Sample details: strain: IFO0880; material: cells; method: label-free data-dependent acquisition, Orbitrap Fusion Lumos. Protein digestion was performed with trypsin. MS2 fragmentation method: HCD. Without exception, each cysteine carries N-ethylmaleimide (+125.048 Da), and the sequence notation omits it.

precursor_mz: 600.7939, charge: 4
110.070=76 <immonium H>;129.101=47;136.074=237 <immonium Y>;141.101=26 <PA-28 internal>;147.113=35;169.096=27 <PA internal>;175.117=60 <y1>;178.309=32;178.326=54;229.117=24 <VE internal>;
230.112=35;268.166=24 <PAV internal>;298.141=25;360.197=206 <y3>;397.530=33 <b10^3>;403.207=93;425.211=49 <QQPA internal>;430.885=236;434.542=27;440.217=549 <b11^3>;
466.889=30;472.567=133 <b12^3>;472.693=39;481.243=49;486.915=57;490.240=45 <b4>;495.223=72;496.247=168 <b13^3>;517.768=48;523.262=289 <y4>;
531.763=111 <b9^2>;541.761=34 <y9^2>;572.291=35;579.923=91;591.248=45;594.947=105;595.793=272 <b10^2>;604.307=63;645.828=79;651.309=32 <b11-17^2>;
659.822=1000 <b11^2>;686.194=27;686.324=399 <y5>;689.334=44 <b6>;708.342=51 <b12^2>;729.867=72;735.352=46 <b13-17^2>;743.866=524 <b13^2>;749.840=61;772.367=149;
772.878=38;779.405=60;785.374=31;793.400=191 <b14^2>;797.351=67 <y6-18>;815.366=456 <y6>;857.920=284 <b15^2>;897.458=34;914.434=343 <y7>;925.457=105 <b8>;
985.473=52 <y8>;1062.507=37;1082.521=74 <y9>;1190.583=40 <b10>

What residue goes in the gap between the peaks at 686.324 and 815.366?
The spacing comes out at 129.042. That corresponds to glutamate (E), residue mass 129.043.

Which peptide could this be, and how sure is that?
FRADAQHVHQQPAVEYYGQR (near certain, 99%)

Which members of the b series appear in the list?
b4, b6, b8, b9, b10, b11, b12, b13, b14 and b15.